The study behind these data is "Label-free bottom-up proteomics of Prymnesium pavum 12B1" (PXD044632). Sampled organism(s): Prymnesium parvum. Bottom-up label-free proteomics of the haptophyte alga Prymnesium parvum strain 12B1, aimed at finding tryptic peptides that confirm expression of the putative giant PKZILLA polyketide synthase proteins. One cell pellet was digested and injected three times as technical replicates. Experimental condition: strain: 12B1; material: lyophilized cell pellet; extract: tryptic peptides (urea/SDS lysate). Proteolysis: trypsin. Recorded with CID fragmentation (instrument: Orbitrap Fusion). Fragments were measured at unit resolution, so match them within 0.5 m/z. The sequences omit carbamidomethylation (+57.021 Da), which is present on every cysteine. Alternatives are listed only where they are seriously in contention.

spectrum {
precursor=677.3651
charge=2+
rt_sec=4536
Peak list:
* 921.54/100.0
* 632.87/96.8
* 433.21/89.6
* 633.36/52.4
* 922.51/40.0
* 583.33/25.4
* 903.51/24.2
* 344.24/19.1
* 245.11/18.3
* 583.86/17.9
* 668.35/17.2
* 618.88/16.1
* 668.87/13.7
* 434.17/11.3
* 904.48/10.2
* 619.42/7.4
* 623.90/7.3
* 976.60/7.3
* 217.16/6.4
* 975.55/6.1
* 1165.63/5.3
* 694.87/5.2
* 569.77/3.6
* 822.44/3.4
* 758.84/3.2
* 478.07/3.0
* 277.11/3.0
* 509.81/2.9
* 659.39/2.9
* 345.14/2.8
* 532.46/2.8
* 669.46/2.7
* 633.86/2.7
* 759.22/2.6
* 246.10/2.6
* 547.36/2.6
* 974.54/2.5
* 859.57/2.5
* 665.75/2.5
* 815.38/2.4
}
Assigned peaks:
- 433.21: y4
- 532.46: y5
- 619.42: y6
- 547.36: y10^2
- 822.44: b7
- 921.54: b8
- 509.81: b9^2
- 1165.63: b10
- 583.33: b10^2
- 632.87: b11^2
- 903.51: b8-18
- 668.35: parent-18^2
- 434.17: y4 iso1
- 904.48: b8-18 iso1
- 922.51: b8 iso1
Best candidate: IFLHHSSVPFVA (almost certain)
Modified residues: none
Elemental formula: C66H96N16O15
Matched intensity: 68%
Cleavages seen: 7 of 11
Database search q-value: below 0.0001
Residues whose order the peaks leave open: I1-F2, L3-S6